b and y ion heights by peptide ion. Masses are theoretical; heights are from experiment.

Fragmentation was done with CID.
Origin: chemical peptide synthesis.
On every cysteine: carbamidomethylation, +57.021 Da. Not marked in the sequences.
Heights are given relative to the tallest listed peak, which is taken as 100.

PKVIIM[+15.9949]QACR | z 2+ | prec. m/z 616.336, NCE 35
226.155 [36] b2
325.223 [44] b3
335.150 [14] y2
341.144 [5] y5^2
397.686 [2] y6^2
406.187 [16] y3
438.307 [30] b4
454.228 [4] y7^2
503.762 [4] y8^2
529.280 [4] b9^2
534.245 [26] y4
551.392 [37] b5
567.810 [24] y9^2
681.281 [52] y5
698.427 [10] b6
794.365 [74] y6
826.486 [8] b7
897.523 [12] b8
907.449 [99] y7
1006.517 [100] y8
1057.553 [9] b9
1134.612 [2] y9

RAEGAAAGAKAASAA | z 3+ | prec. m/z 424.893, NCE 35
161.092 [1] y2
248.124 [3] y3
314.164 [5] b7^2
323.680 [3] y8^2
342.675 [2] b8^2
359.198 [4] y9^2
378.193 [5] b9^2
477.759 [2] b11^2
513.278 [26] b12^2
518.293 [3] y6
556.284 [12] b6
589.330 [2] y7
592.313 [100] b14^2
627.321 [4] b7
646.352 [5] y8
755.379 [2] b9

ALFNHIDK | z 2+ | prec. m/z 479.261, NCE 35
147.113 [6] y1
185.128 [21] b2
256.645 [1] y4^2
262.140 [22] y2
292.153 [1] b5^2
313.666 [1] y5^2
332.197 [5] b3
348.695 [2] b6^2
375.224 [20] y3
387.201 [66] y6^2
406.208 [4] b7^2
443.743 [36] y7^2
446.240 [4] b4
512.283 [13] y4
583.299 [19] b5
626.326 [26] y5
696.383 [31] b6
773.394 [100] y6
811.410 [29] b7

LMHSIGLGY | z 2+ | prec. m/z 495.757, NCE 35
182.081 [35] y1
239.103 [71] y2
352.187 [6] y3
376.710 [2] b7^2
382.191 [9] b3
405.221 [8] b8^2
409.208 [11] y4
439.215 [2] y8^2
469.223 [5] b4
522.292 [3] y5
582.307 [14] b5
609.324 [5] y6
639.328 [13] b6
746.383 [5] y7
752.412 [100] b7
809.434 [51] b8
877.424 [5] y8

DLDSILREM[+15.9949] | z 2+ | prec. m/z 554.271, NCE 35
229.118 [7] b2
295.096 [16] y2
344.145 [11] b3
431.177 [11] b4
440.216 [11] y7^2
451.197 [46] y3
544.261 [25] b5
564.281 [100] y4
657.345 [38] b6
677.365 [18] y5
764.397 [18] y6
813.446 [36] b7
879.424 [29] y7
942.489 [20] b8

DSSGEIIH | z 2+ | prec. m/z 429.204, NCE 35
156.077 [5] y1
203.066 [32] b2
256.147 [8] y4^2
269.161 [9] y2
284.658 [2] y5^2
290.098 [4] b3
328.174 [10] y6^2
347.120 [4] b4
371.690 [16] y7^2
382.245 [23] y3
476.162 [7] b5
511.287 [16] y4
568.309 [52] y5
589.246 [5] b6
655.341 [100] y6
702.330 [5] b7
742.373 [2] y7

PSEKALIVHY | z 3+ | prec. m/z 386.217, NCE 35
182.081 [42] y1
185.092 [18] b2
221.618 [4] b4^2
257.137 [11] b5^2
266.150 [6] y4^2
314.135 [34] b3
319.140 [22] y2
322.692 [8] y5^2
358.211 [17] y6^2
370.221 [27] b7^2
418.208 [42] y3
419.755 [13] b8^2
422.258 [9] y7^2
442.230 [19] b4
486.779 [50] y8^2
488.285 [100] b9^2
513.267 [11] b5
530.295 [96] y9^2
531.293 [56] y4
626.351 [7] b6
644.377 [13] y5
715.414 [7] y6
739.435 [2] b7
838.503 [6] b8

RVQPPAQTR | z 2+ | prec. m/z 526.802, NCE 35
175.119 [35] y1
241.148 [7] b4^2
256.177 [13] b2
276.167 [5] y2
286.661 [4] y5^2
289.674 [4] b5^2
325.193 [5] b6^2
335.188 [11] y6^2
384.235 [100] b3
389.222 [7] b7^2
404.225 [5] y3
439.746 [25] b8^2
448.751 [9] y8^2
475.262 [4] y4
481.288 [11] b4
572.315 [15] y5
578.341 [2] b5
649.378 [40] b6
669.368 [71] y6
777.437 [44] b7
797.426 [18] y7
878.484 [44] b8
896.495 [53] y8

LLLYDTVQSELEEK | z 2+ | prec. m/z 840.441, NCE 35
276.155 [8] y2
340.259 [21] b3
405.198 [13] y3
503.323 [10] b4
518.282 [27] y4
589.283 [1] y10^2
618.350 [18] b5
647.325 [19] y5
670.814 [9] y11^2
719.397 [15] b6
727.357 [67] y12^2
734.357 [83] y6
783.898 [6] y13^2
818.466 [34] b7
862.415 [78] y7
946.524 [29] b8
961.484 [41] y8
1033.556 [8] b9
1062.531 [49] y9
1162.599 [10] b10
1177.558 [100] y10
1275.683 [13] b11
1340.622 [73] y11
1404.726 [11] b12
1453.706 [30] y12
1533.768 [9] b13

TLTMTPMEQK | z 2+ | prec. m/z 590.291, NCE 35
215.139 [18] b2
275.171 [3] y2
316.187 [9] b3
404.214 [2] y3
447.227 [5] b4
483.225 [35] y8^2
535.254 [2] y4
539.767 [2] y9^2
548.275 [15] b5
632.307 [45] y5
645.328 [1] b6
733.355 [40] y6
776.368 [3] b7
864.395 [24] y7
905.411 [4] b8
965.443 [100] y8
1033.469 [4] b9

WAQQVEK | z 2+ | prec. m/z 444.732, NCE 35
147.113 [13] y1
252.145 [1] y4^2
258.124 [34] b2
276.155 [10] y2
316.174 [10] y5^2
351.693 [3] y6^2
375.224 [9] y3
386.182 [9] b3
503.282 [18] y4
514.241 [4] b4
613.309 [17] b5
631.341 [100] y5
702.378 [43] y6
742.352 [16] b6

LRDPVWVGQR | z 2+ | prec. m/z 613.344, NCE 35
175.119 [1] y1
270.192 [11] b2
360.199 [6] y3
384.214 [1] b6^2
385.219 [57] b3
459.267 [6] y4
482.272 [1] b4
556.802 [3] y9^2
581.341 [13] b5
645.347 [10] y5
744.415 [1] y6
767.420 [8] b6
841.468 [100] y7
866.488 [11] b7
923.510 [3] b8
956.495 [20] y8
1051.568 [9] b9

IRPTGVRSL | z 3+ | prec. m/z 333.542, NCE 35
132.102 [5] y1
219.134 [7] y2
234.650 [19] b4^2
237.655 [26] y4^2
263.161 [21] b5^2
266.166 [29] y5^2
270.192 [40] b2
312.695 [39] b6^2
365.216 [76] y7^2
375.235 [100] y3
390.746 [19] b7^2
434.262 [32] b8^2
443.267 [86] y8^2
468.293 [18] b4
474.303 [35] y4
525.314 [40] b5
531.325 [51] y5
632.373 [4] y6